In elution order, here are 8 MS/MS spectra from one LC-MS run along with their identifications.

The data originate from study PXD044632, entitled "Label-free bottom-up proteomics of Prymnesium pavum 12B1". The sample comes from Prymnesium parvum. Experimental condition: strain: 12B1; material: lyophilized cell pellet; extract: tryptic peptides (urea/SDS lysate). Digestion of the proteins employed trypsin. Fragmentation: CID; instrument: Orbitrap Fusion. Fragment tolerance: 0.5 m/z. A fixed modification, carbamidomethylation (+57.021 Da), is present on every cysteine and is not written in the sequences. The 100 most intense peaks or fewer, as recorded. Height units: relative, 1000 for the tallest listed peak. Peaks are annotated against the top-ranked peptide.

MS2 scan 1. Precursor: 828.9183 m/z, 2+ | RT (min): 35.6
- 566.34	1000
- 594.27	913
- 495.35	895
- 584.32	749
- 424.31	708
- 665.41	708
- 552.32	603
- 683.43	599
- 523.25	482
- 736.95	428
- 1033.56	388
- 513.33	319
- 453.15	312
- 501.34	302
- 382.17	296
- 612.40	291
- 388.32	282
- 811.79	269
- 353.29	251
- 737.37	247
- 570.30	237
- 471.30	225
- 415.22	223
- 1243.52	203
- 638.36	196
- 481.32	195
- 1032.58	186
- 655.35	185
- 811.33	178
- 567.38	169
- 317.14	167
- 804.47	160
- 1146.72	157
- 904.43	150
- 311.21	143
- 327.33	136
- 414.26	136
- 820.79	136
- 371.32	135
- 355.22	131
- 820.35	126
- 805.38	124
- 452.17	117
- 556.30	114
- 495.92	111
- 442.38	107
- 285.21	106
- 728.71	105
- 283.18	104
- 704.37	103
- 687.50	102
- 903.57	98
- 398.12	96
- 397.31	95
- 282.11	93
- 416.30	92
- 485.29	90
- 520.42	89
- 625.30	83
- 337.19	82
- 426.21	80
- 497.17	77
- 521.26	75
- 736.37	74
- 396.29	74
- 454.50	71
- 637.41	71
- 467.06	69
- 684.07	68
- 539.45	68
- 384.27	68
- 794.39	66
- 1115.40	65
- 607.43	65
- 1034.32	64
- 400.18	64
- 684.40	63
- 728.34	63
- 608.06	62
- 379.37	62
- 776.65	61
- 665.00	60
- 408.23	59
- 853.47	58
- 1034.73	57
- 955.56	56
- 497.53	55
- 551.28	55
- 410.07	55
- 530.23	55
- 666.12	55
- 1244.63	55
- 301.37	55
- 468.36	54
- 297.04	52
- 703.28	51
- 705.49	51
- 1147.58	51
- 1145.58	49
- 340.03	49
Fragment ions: b4 (283.18); b5 (384.27); y4-H2O (397.31); y4-NH3 (398.12); y4 (415.22); b6-NH3 (495.35); b7-H2O (607.43); b7 (625.30); y11++ (637.41); y6 (703.28); b8-NH3 (737.37); y7 (804.47); b9 (853.47); y8 (903.57); y9 (1032.58); y10 (1145.58)
Proposed sequence: GGAPTQIEVTCKPNGK
How sure: probable
PTMs: only the fixed ones; Error: -4.9 ppm; Cleavages seen: 8 of 15; Species: Prymnesium parvum

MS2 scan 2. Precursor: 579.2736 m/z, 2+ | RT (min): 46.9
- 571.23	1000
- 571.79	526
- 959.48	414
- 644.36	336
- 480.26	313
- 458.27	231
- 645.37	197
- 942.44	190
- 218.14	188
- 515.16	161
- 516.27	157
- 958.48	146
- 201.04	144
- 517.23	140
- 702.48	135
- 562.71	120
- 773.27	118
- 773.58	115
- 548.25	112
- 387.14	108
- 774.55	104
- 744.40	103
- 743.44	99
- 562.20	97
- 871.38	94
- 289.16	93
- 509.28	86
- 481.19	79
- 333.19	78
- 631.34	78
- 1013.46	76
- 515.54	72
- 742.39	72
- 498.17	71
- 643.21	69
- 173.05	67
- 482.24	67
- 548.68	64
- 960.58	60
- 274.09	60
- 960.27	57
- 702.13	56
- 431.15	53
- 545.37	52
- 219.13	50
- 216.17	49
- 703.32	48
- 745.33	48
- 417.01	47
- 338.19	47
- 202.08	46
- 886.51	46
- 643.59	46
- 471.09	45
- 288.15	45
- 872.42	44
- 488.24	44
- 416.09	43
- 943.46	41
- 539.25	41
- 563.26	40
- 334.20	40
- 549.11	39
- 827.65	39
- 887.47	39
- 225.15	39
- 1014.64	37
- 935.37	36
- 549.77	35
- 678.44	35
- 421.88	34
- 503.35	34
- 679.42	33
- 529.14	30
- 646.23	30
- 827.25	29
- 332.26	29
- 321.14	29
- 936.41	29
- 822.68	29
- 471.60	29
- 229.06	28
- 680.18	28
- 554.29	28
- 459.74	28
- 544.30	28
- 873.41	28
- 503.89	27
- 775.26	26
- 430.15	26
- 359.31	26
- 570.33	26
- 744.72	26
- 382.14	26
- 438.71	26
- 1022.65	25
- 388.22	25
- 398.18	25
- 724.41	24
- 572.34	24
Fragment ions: a2 (173.05); b2 (201.04); y2 (218.14); b3 (288.15); y3 (333.19); b4-H2O (398.18); b4 (416.09); y4 (480.26); y4 isotope (481.19); b5-NH3 (498.17); b5 (515.16); prec-NH3++ (571.23); y5 (643.21); y6-H2O (724.41); y6 (742.39)
Proposed sequence: AESQVYFDAK
How sure: probable
PTMs: none; Error: -6.4 ppm; Cleavages seen: 7 of 9; Species: Prymnesium parvum

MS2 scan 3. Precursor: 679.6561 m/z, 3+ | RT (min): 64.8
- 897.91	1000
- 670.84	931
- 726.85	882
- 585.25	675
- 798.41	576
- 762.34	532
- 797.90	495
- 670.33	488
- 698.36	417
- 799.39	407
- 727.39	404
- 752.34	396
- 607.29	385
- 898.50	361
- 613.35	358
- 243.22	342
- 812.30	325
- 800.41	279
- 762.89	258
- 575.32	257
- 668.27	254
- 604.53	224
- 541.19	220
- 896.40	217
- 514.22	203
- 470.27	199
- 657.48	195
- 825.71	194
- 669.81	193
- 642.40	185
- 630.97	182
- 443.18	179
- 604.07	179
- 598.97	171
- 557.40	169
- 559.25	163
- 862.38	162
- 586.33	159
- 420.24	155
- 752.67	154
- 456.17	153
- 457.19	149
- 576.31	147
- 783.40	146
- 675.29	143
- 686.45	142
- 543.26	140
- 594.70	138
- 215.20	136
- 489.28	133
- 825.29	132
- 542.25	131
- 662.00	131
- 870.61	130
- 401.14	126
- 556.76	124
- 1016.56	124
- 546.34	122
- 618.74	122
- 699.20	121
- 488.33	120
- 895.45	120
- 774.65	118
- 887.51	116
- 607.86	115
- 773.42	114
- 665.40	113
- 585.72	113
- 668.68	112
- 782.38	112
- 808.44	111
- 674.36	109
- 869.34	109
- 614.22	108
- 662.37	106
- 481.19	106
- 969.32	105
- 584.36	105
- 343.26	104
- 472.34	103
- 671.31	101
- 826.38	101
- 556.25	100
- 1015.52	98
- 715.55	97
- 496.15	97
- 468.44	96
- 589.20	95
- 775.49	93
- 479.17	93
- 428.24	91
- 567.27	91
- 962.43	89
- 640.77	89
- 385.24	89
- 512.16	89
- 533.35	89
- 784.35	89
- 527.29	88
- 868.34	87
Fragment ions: b2 (243.22); y3 or b4 (443.18); y4 or b5 (514.22); y10++ (527.29); b6-H2O (567.27); b6 or b13++ (585.25); y6 (668.27); y13++ (669.81); y14++ (698.36); y15++ (726.85); y16++ or b17++ (762.34); y17++ or b18++ (797.90); y18++ (862.38); y8 (868.34); y19++ (897.91); y20++ (962.43)
Proposed sequence: IEAEAAGGPMGGQSLPGAMHR
How sure: confident
PTMs: none; Error: -5.1 ppm; Cleavages seen: 9 of 20; Species: Prymnesium parvum

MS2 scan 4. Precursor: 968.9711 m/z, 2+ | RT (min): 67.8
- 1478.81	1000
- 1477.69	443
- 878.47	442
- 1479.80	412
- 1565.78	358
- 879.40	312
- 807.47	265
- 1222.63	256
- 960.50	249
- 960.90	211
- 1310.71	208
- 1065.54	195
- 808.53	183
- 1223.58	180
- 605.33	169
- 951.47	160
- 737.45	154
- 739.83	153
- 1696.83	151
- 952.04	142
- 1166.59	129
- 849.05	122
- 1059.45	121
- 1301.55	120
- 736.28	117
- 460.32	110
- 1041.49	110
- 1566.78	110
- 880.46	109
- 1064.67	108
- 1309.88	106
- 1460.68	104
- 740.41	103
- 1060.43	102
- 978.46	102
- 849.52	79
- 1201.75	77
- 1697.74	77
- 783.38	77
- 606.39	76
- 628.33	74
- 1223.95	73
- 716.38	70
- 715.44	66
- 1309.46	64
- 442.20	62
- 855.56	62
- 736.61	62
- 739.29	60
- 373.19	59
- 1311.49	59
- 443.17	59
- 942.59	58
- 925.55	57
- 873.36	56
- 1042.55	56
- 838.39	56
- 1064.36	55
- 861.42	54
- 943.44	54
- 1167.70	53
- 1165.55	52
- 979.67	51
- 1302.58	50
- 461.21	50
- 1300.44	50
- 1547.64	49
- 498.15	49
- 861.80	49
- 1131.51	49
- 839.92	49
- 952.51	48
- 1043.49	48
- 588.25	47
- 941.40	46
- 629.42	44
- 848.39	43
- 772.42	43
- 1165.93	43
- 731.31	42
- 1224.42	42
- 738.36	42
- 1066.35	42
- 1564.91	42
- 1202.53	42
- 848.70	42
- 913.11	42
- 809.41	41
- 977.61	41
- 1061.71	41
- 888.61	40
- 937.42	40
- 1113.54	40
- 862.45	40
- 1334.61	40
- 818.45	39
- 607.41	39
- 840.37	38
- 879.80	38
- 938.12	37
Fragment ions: b3 (373.19); b4-H2O (442.20); b4 (460.32); y6-NH3 (588.25); y6 (605.33); y6 isotope (606.39); b6 (628.33); b7 (715.44); y7 (736.28); b8 (772.42); y8 (807.47); y18++ (848.39); b9-H2O (855.56); y9-NH3 (861.42); b9 (873.36); y9 (878.47); y9 isotope (879.40); y10 (977.61); b11-H2O (1041.49); b11 (1059.45); b11 isotope (1060.43); y11 (1064.67); b12-NH3 (1113.54); y12 (1165.55); b13 (1201.75); y13 (1222.63); y13 isotope (1223.58); y16-NH3 (1460.68); y16 (1477.69); y17 (1564.91)
Proposed sequence: LQMSPASGTSVAAMNSGTVK
How sure: confident
PTMs: none; Error: -6.1 ppm; Cleavages seen: 12 of 19; Species: Prymnesium parvum

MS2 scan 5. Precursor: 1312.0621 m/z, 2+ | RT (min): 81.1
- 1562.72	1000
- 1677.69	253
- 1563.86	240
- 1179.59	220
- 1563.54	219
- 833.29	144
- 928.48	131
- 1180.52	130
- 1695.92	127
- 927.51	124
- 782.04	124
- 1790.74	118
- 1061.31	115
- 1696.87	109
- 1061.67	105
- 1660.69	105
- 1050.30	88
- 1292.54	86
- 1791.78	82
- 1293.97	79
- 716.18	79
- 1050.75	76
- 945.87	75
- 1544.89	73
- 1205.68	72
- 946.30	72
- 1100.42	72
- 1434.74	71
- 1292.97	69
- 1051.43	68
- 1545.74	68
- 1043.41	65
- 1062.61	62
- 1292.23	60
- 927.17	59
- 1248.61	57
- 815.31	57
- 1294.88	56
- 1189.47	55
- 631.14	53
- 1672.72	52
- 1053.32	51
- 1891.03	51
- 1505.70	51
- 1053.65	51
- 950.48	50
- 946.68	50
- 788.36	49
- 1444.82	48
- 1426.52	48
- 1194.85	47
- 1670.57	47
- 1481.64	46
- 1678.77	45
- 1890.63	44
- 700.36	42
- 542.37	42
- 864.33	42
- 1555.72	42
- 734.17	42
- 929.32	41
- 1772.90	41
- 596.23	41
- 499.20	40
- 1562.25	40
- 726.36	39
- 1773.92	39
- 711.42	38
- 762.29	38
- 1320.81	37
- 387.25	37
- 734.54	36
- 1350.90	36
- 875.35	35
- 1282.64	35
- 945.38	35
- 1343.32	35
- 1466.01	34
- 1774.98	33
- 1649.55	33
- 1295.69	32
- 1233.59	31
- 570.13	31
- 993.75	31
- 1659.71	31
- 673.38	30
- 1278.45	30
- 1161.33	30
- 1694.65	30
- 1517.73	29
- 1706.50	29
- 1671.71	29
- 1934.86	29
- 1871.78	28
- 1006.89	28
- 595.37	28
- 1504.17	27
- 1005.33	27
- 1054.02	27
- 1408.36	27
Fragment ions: b7-H2O (716.18); b7 (734.17); y14++ (782.04); b8-H2O (815.31); b8 (833.29); y7 (864.33); b9-H2O (928.48); b9-H2O isotope (929.32); b9 (946.30); b10-H2O (1043.41); y9 (1050.30); b10 (1061.31); b11-H2O (1100.42); y10 (1179.59); y10 isotope (1180.52); b14-H2O (1426.52); y13 (1505.70); b15-H2O (1555.72); y14 (1562.72); y14 isotope (1563.54); y15-H2O (1659.71); y15-NH3 (1660.69); y15 (1677.69); y15 isotope (1678.77); y16-H2O (1772.90); y16-H2O isotope (1773.92); y16 (1790.74); y16 isotope (1791.78); y17-H2O (1871.78); b18 (1890.63)
Proposed sequence: AMAEDTDVIDGPNDEGEMFERPGK
How sure: confident
PTMs: none; Error: -4.5 ppm; Cleavages seen: 9 of 23; Species: Prymnesium parvum

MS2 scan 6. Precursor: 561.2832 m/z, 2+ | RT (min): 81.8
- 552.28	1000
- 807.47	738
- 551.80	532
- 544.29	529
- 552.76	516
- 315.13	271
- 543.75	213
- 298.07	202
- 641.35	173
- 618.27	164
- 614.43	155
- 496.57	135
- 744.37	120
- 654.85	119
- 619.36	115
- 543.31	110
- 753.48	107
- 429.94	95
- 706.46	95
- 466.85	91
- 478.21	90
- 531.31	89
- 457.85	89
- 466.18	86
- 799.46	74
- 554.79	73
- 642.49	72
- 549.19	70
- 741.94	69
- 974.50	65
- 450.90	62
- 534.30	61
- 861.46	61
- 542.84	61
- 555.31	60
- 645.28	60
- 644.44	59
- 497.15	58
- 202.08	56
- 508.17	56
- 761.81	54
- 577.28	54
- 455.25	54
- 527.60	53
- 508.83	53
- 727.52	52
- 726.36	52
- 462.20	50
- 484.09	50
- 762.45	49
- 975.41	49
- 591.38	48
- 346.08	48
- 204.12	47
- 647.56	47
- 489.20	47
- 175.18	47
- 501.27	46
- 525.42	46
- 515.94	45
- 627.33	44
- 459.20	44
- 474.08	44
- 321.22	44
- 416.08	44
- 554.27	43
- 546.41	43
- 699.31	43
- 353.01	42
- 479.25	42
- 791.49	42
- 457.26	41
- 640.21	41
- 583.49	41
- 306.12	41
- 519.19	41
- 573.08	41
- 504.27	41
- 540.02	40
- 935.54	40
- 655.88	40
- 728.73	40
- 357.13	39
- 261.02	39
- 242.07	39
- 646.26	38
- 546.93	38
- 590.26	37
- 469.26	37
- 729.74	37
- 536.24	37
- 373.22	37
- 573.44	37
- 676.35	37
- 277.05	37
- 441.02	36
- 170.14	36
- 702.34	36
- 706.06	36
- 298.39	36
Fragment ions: b2-NH3 (298.07); b2 (315.13); y4 (478.21); b4 (531.31); prec-H2O++ (552.28); y5 (591.38); b5-NH3 (627.33); b5 (644.44); y6 (706.46); y7 (807.47); y8 (935.54)
Proposed sequence: WQTDISLMK
How sure: confident
PTMs: none; Error: -6.1 ppm; Cleavages seen: 5 of 8; Species: Prymnesium parvum

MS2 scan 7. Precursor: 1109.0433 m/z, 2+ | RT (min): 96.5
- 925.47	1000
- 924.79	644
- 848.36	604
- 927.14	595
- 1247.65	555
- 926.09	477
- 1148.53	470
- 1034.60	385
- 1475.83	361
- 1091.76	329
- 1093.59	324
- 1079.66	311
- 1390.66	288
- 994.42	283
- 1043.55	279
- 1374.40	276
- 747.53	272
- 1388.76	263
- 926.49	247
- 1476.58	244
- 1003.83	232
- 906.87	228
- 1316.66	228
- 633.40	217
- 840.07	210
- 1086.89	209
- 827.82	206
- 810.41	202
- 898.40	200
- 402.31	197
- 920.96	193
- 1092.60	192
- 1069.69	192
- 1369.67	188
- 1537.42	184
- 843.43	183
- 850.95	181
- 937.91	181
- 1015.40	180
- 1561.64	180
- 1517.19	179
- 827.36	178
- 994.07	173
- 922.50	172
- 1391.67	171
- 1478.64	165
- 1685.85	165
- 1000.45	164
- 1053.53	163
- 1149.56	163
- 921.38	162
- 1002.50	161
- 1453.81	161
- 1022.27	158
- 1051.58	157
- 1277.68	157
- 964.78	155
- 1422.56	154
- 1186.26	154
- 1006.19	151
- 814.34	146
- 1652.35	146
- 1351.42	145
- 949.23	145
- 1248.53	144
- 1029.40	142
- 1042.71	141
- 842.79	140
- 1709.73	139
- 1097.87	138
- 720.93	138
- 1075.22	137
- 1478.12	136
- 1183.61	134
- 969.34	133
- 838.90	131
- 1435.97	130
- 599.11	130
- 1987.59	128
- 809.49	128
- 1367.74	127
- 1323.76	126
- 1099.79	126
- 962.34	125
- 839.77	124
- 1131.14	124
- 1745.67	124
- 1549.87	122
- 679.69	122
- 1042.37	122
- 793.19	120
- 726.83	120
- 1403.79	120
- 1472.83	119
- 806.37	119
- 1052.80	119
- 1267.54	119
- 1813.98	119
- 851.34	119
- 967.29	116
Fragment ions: y4 (402.31); y6 (633.40); y7 (747.53); b8-H2O (809.49); b8-NH3 (810.41); b8 (827.36); y8 (848.36); b9-H2O (922.50); y10 (1034.60); b10-H2O (1051.58); b10 (1069.69); y11 (1148.53); y11 isotope (1149.56); b11 (1183.61); y12 (1277.68); b13 (1369.67); y13 (1390.66); y13 isotope (1391.67); b14-NH3 (1453.81)
Proposed sequence: SGILENNVLENSVTNCAGGLR
How sure: probable
PTMs: only the fixed ones; Error: -6.1 ppm; Cleavages seen: 8 of 20; Species: Prymnesium parvum

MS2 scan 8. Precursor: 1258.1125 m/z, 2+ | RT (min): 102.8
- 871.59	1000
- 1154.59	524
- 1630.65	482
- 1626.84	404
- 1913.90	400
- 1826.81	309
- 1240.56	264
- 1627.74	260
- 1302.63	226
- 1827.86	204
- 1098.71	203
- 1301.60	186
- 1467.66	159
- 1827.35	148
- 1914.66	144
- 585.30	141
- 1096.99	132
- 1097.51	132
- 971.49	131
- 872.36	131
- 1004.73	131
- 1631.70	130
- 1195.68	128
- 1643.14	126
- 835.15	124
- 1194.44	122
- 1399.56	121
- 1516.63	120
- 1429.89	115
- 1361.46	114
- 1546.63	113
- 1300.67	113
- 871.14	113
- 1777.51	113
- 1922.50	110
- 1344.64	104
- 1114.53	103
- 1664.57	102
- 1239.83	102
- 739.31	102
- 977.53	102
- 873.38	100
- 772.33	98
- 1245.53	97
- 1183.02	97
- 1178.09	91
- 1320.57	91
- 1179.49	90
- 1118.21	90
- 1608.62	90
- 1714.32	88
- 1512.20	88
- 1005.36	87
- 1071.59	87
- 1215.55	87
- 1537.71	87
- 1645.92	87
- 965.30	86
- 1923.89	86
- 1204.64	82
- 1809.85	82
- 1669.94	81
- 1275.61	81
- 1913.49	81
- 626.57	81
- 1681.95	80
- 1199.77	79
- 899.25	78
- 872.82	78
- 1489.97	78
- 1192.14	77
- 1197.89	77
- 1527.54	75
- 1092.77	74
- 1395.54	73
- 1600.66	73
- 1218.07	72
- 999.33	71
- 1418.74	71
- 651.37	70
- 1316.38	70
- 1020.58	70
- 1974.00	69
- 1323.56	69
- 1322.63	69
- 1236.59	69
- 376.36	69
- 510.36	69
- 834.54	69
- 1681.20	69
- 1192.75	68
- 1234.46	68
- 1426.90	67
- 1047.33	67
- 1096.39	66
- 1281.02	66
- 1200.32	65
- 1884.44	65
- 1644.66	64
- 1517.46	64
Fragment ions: y4 (376.36); b6-NH3 (585.30); y12++ (651.37); y7 (739.31); a10 (971.49); y10 (1097.51); y11 (1154.59); y12 (1301.60); b13-NH3 (1344.64); b14 (1418.74); y14 (1516.63); y14 isotope (1517.46); y15 (1630.65); y15 isotope (1631.70); y17-NH3 (1809.85); y17 (1826.81); y18 (1913.90)
Proposed sequence: VAGNFLSPVNSQFGPTCYSLASAK
How sure: probable
PTMs: only the fixed ones; Error: -4.3 ppm; Cleavages seen: 9 of 23; Species: Prymnesium parvum